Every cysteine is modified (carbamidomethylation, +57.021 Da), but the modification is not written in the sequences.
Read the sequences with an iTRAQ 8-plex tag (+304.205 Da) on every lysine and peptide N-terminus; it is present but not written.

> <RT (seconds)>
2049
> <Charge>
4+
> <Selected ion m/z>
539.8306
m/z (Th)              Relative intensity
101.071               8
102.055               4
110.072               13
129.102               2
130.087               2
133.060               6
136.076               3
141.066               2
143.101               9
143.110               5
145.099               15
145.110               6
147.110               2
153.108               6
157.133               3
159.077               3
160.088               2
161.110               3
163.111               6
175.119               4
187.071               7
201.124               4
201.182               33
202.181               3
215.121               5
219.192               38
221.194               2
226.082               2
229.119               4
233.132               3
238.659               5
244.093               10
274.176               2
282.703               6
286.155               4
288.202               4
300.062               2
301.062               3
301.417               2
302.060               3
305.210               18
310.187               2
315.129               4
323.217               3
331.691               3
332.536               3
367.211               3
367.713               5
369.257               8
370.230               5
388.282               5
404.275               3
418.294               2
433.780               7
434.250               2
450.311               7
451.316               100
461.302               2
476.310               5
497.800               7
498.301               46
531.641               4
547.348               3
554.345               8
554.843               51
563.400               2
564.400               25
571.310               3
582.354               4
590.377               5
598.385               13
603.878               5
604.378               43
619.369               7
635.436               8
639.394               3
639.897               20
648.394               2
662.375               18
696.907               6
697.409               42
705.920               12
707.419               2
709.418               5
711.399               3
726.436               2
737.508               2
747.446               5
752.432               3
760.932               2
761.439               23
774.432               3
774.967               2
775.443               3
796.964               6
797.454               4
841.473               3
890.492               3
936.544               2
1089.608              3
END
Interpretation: KEELVADQALK
Posterior probability: 0.99
Mods: only the fixed ones
Mass error: -2.2 ppm
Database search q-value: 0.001
Protein: Putative hfb2 protein (C7M84_016463, A0A3R7PAX5)
Position in protein: 365-375
Species: Penaeus vannamei
Measured neutral mass: 2155.293 Da
Order taken from the database: none
Ions assigned: 451.316 -> y1, 564.400 -> y2, 282.703 -> y2(2+), 635.436 -> y3, 737.508 -> b1, 369.257 -> b1(2+), 433.780 -> b2(2+), 498.301 -> b3(2+), 554.843 -> b4(2+), 604.378 -> b5(2+), 639.897 -> b6(2+), 697.409 -> b7(2+), 761.439 -> b8(2+), 796.964 -> b9(2+), 752.432 -> b8-H2O(2+), 159.077 -> internal-AD-CO, 187.071 -> internal-AD, 244.093 -> internal-DQ, 315.129 -> internal-ADQ, 101.071 -> imm. Q, 102.055 -> imm. E, 305.210 -> intact tag

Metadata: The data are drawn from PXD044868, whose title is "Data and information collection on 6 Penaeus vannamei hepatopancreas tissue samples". Sample organism: Penaeus vannamei. Recorded for this sample: material: hepatopancreas; treatment: white spot syndrome virus infection; time: 12 h post infection. Digest: trypsin. Instrument used: Q Exactive HF.